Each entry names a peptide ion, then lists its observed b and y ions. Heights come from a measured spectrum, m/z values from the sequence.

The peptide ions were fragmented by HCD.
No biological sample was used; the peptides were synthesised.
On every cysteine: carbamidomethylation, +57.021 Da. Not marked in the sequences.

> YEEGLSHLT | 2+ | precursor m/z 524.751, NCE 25
293.1132 729 b2
370.2085 70 y3
408.6798 60 b7^2+
422.1558 100 b3
457.2405 150 y4
465.2218 90 b8^2+
479.1772 40 b4
570.3246 40 y5
592.2613 40 b5
627.3461 360 y6
756.3887 999 y7
885.4312 220 y8

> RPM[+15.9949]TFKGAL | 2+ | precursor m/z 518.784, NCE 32
132.1019 490 y1
203.1390 270 y2
251.6257 20 b4^2+
254.1611 70 b2
260.1605 90 y3
388.2554 150 y4
389.2074 60 b6^2+
401.1966 50 b3
417.7182 529 b7^2+
453.2367 999 b8^2+
502.2442 190 b4
535.3239 30 y5
649.3126 909 b5
777.4076 619 b6
834.4291 210 b7
880.4597 30 y8
905.4662 110 b8

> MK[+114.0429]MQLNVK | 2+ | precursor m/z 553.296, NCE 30
147.1128 360 y1
246.1812 110 y2
360.2242 140 y3
374.1856 180 b2
473.3082 130 y4
487.7762 320 y7^2+
505.2261 80 b3
601.3668 150 y5
633.2847 50 b4
732.4073 999 y6
746.3688 70 b5
959.4801 100 b7
974.5452 170 y7